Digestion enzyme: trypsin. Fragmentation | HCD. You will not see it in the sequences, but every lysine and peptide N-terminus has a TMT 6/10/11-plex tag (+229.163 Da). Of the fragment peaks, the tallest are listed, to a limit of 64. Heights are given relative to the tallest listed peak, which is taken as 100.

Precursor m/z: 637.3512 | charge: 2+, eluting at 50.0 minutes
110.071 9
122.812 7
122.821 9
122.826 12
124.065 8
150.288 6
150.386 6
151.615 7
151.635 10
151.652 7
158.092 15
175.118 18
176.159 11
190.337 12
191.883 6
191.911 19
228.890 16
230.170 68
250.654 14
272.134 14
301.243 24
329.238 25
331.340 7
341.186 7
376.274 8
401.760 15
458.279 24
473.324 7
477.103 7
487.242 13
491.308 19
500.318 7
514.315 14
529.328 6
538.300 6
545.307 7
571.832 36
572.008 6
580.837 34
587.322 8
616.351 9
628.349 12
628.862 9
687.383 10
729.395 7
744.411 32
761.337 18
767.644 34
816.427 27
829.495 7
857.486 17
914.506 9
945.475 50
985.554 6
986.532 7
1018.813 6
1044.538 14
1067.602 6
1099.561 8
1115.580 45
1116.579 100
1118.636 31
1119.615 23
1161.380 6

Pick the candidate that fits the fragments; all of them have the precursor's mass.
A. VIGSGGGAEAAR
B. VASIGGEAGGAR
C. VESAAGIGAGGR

Option C.

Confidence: 0.90
Ion assignments: 158.092: y1-NH3, 175.118: y1, 230.170: cleaved tag, 272.134: y3-NH3, 301.243: a1, 329.238: b1, 458.279: b2, 545.307: b3, 587.322: y7, 616.351: b4, 628.349: parent-H2O++, 687.383: b5, 729.395: y9, 744.411: b6, 816.427: y10, 829.495: a7, 857.486: b7, 914.506: b8, 945.475: y11, 985.554: b9